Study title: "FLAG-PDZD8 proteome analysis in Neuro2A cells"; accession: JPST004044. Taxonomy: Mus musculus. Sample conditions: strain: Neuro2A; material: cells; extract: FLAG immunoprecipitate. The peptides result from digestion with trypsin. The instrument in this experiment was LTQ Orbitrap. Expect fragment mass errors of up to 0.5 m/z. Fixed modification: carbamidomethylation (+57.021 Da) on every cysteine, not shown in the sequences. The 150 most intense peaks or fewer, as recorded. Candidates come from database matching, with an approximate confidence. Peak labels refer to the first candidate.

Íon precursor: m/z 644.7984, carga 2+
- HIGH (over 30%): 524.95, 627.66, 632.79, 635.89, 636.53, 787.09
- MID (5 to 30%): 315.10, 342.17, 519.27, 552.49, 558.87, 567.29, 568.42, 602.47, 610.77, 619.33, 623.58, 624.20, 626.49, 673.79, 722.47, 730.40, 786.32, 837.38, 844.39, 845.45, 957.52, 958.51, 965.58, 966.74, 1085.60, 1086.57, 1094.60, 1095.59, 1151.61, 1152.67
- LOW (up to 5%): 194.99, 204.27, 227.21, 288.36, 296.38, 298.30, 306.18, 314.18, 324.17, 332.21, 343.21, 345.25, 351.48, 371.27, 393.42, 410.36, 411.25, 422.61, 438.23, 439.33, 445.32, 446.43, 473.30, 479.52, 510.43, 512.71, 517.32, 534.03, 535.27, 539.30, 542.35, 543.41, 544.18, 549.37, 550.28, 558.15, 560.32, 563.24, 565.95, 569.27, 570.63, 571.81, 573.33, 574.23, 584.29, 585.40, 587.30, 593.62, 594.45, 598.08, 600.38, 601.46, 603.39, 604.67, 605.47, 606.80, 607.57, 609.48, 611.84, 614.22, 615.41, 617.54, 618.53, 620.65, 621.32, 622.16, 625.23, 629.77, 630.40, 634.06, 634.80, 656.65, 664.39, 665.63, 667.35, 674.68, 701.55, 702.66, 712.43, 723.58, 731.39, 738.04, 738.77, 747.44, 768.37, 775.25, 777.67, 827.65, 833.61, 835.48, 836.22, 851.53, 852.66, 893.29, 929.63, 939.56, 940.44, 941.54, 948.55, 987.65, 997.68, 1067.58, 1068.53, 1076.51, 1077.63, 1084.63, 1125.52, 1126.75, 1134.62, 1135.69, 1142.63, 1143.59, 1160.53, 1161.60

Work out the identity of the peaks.
y2 +GK (204.27), y3 +Q (332.21), y4 +L (445.32), y6 +YN (722.47), y7 +E (851.53), y8 +N (965.58), y9 +E (1094.60), y10 +G (1151.61), b3 +HGE (324.17), b4 +N (438.23), b5 +E (567.29), b6 +Y (730.40), b7 +N (844.39), b8 +L (957.52), b9 +Q (1085.60), b10 +G (1142.63), y10-NH3 (1134.62), b3-H2O (306.18), b5-H2O (549.37), b6-H2O (712.43), b8-H2O (939.56), b9-H2O (1067.58), b9-NH3 (1068.53), a4 (410.36), parent-H2O 2+ (635.89), y4 iso1 (446.43), y6 iso1 (723.58), b6 iso1 (731.39), b7 iso1 (845.45), y7 iso1 (852.66), b8 iso1 (958.51), y8 iso1 (966.74), b9 iso1 (1086.57), y9 iso1 (1095.59), y10-NH3 iso1 (1135.69), y10 iso1 (1152.67)

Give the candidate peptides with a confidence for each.
HGENEYNLQGK
Match confidence: 0.99

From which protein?
6-phosphofructo-2-kinase/fructose-2, 6-biphosphatase 3 splice variant 2 (Pfkfb3, A7UAK5), residues 254 to 264.

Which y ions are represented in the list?
y2, y3, y4, y6, y7, y8, y9 and y10.

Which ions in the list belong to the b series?
b3, b4, b5, b6, b7, b8, b9 and b10.

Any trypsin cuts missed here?
Missed sites: 0.